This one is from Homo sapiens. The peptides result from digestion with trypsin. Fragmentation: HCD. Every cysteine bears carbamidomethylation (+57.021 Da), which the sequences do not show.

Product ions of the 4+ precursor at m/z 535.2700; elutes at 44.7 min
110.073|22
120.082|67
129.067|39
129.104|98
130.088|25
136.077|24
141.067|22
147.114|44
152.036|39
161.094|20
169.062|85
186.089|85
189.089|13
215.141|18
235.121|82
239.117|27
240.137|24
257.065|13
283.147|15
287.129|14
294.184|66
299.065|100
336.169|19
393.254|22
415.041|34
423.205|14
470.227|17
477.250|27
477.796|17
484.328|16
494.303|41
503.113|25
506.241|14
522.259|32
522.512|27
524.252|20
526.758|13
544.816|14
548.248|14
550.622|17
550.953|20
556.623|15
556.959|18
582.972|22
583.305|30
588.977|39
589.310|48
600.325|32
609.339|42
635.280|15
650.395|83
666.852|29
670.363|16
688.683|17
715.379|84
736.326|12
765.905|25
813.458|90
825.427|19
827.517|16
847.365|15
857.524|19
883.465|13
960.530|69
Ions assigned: 147.114 y1+ +K, 294.184 y2+ +F, 393.254 y3+ +V, 494.303 y4+ +T, 650.395 y6+ +GV, 813.458 y7+ +Y, 960.530 y8+ +F, 544.816 y9++ +K, 609.339 y10++ +E, 666.852 y11++ +N(deam), 715.379 y12++ +P, 477.250 y12+++, 765.905 y13++ +T, 556.623 y14+++ +H, 588.977 y15+++ +P, 186.089 b2+ +GQ, 129.104 y1-H2O+, 130.088 y1-NH3+, 825.427 y14-H2O++, 169.062 b2-NH3+, 161.094 internal TS-CO, 189.089 internal TS, 235.121 internal PH, 239.117 internal HT, 336.169 internal PHT, 423.205 internal TSPH, 470.227 internal PN(deam)EK, 548.248 internal PHTPN(deam), 110.073 immonium H, 120.082 immonium F, 136.077 immonium Y, 556.959 y14+++ iso1, 589.310 y15+++ iso1
Candidate peptides:
1) GQTSPHTPN(deam)EKFYGVTVFK (confidence 90%)
PTMs: deamidation on N9
Formula: C98H144N24O30
Calculated monoisotopic mass: 2137.0480 Da
Precursor error: +1.3 ppm
Explained intensity: 66%
Cleavages seen: 15 of 18
Taxon: Homo sapiens
Residues whose order the peaks leave open: G1-Q2, T3-S4, G14-V15